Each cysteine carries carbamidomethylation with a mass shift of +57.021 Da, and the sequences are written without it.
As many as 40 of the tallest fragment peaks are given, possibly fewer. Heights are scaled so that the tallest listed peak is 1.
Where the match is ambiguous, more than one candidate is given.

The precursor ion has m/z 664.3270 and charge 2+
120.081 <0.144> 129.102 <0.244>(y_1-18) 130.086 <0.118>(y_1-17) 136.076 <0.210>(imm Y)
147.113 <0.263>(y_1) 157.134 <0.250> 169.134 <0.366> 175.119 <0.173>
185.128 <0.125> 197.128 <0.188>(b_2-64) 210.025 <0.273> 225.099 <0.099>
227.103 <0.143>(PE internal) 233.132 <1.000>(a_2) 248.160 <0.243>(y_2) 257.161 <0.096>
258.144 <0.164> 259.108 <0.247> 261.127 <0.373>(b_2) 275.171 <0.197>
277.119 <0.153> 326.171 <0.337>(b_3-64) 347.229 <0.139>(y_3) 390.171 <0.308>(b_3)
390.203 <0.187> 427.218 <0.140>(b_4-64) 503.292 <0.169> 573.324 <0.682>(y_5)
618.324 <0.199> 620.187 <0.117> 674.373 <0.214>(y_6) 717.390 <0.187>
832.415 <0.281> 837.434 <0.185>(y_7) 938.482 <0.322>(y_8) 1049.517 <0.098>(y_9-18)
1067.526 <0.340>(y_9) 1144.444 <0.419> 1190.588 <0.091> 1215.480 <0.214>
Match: M(ox)LETYTPEVTK
Certainty: confident, 99%
Modified residues: oxidation on M1
Monoisotopic mass: 1326.6377 Da
Precursor error: +1.3 ppm
Intensity explained: 57%
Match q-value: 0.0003
From protein: Exportin-7 (XPO7, Q9UIA9)
Observed mass: 1326.639 Da
Peptide ends: one end was not made by the enzyme
Residues the ladder does not order: M1-L2, P7-E8

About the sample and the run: Sample: Homo sapiens. Conditions of this sample: strain: MOLM-14; material: cells; genotype: NRAS G12C; extract: multiplexed kinase inhibitor bead enrichment. Proteolysis was carried out with trypsin. Recorded with HCD fragmentation (instrument: Q Exactive HF).